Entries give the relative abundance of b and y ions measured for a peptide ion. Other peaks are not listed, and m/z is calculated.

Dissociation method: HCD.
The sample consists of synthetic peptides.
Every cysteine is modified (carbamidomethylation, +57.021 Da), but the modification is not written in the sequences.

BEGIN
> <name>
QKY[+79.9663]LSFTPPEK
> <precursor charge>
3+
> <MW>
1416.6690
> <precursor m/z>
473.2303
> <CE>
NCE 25
idx;mass/charge;Height;assignment
1;147.1128;30;y1
2;235.6341;160;y4^2
3;276.1554;10;y2
4;286.1579;80;y5^2
5;350.6569;10;b5^2
6;359.6921;20;y6^2
7;373.2082;150;y3
8;424.1911;30;b6^2
9;470.2609;1000;y4
10;474.7150;40;b7^2
11;500.1905;10;b3
12;571.3086;270;y5
13;613.2745;20;b4
14;645.3125;20;y10^2
15;700.3066;30;b5
16;718.3770;70;y6
17;805.4091;40;y7
18;847.3750;20;b6
19;948.4227;10;b7
END

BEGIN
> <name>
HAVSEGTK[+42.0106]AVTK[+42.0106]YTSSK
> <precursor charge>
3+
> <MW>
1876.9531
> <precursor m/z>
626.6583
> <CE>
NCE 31
idx;mass/charge;Height;assignment
1;147.1128;150;y1
2;209.1033;170;b2
3;234.1448;50;y2
4;308.1717;70;b3
5;321.1768;160;y3
6;422.2245;180;y4
7;426.7141;180;b8^2
8;428.7242;180;y7^2
9;462.2327;140;b9^2
10;524.2463;60;b5
11;562.2908;40;b11^2
12;581.2678;120;b6
13;585.2878;410;y5
14;598.8297;60;y10^2
15;682.3155;210;b7
16;755.3934;330;y6
17;852.4210;280;b8
18;856.4411;1000;y7
19;923.4581;470;b9
20;955.5095;590;y8
21;1022.5266;120;b10
22;1026.5466;460;y9
END

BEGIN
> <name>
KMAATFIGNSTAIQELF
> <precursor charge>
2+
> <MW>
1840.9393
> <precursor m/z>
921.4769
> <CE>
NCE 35
idx;mass/charge;Height;assignment
1;166.0863;1000;y1
2;260.1427;50;b2
3;279.1703;590;y2
4;331.1798;220;b3
5;402.2169;370;b4
6;467.7444;140;b9^2
7;503.2646;340;b5
8;511.2604;150;b10^2
9;536.2715;100;y4
10;561.7842;30;b11^2
11;597.3028;100;b12^2
12;650.3331;510;b6
13;763.4171;800;b7
14;782.3954;120;b15^2
15;820.4386;230;b8
16;934.4815;260;b9
17;1021.5135;120;b10
18;1122.5612;160;b11
19;1193.5983;790;b12
20;1306.6824;240;b13
END

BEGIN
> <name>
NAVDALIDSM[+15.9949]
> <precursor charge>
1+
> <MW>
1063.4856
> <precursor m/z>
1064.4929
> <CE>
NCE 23
idx;mass/charge;Height;assignment
1;186.0873;10;b2
2;253.0853;40;y2
3;285.1557;50;b3
4;368.1122;60;y3
5;400.1827;50;b4
6;471.2198;230;b5
7;481.1963;250;y4
8;584.3038;1000;b6
9;594.2803;240;y5
10;665.3174;130;y6
11;697.3879;830;b7
12;780.3444;170;y7
13;812.4149;350;b8
14;879.4128;80;y8
15;899.4469;250;b9
16;950.4500;20;y9
END

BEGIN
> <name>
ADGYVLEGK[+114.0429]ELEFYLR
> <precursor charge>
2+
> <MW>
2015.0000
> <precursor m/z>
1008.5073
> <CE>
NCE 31
idx;mass/charge;Height;assignment
1;175.1190;150;y1
2;187.0713;40;b2
3;244.0928;140;b3
4;288.2030;110;y2
5;407.1561;390;b4
6;451.2664;180;y3
7;506.2245;280;b5
8;598.3348;270;y4
9;619.3086;110;b6
10;634.8353;60;y9^2
11;699.3566;40;y10^2
12;727.3774;240;y5
13;748.3512;80;b7
14;755.8986;180;y11^2
15;805.4329;140;y12^2
16;840.4614;240;y6
17;915.4753;80;y14^2
18;969.5040;360;y7
19;1047.5105;50;b9
20;1211.6418;180;y8
21;1268.6633;1000;y9
22;1397.7059;680;y10
23;1418.6798;140;b12
24;1510.7900;640;y11
25;1609.8584;140;y12
END

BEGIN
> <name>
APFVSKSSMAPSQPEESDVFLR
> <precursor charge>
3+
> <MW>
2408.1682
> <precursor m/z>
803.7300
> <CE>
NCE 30
idx;mass/charge;Height;assignment
1;169.0972;90;b2
2;175.1190;50;y1
3;288.2030;20;y2
4;316.1656;100;b3
5;415.2340;60;b4
6;435.2714;60;y3
7;502.2660;30;b5
8;534.3398;130;y4
9;546.2720;350;y9^2
10;552.2813;20;b11^2
11;595.7974;20;b12^2
12;630.3610;20;b6
13;649.3668;50;y5
14;702.3437;70;y12^2
15;717.3930;20;b7
16;736.3988;140;y6
17;737.8622;20;y13^2
18;804.4250;80;b8
19;865.4414;220;y7
20;935.4655;90;b9
21;994.4840;160;y8
22;997.9780;20;y18^2
23;1006.5026;240;b10
24;1091.5367;1000;y9
25;1121.0464;20;y20^2
26;1190.5874;30;b12
27;1219.5953;20;y10
28;1306.6273;50;y11
29;1318.6460;60;b13
30;1403.6802;50;y12
END

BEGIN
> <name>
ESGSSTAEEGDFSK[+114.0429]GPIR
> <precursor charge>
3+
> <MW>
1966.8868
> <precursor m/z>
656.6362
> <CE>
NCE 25
idx;mass/charge;Height;assignment
1;175.1190;130;y1
2;217.0819;140;b2
3;342.7112;50;y5^2
4;385.2558;120;y3
5;386.2272;150;y6^2
6;442.2773;580;y4
7;459.7614;150;y7^2
8;517.2749;50;y8^2
9;545.7856;150;y9^2
10;610.3069;280;y10^2
11;674.8282;480;y11^2
12;684.4152;180;y5
13;710.3468;1000;y12^2
14;760.8706;800;y13^2
15;771.4471;290;y6
16;804.3867;700;y14^2
17;847.9026;120;y15^2
18;876.4134;530;y16^2
19;918.5156;140;y7
20;919.9294;110;y17^2
21;1033.5425;60;y8
22;1050.3859;40;b11
23;1090.5640;200;y9
24;1219.6066;120;y10
25;1348.6492;60;y11
END

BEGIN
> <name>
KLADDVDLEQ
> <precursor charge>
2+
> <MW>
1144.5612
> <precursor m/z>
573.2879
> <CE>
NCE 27
idx;mass/charge;Height;assignment
1;147.0764;1000;y1
2;276.1190;120;y2
3;379.1900;40;b7^2
4;428.2504;70;b4
5;543.2773;50;b5
6;642.3457;150;b6
7;757.3727;460;b7
8;870.4567;550;b8
9;999.4993;860;b9
END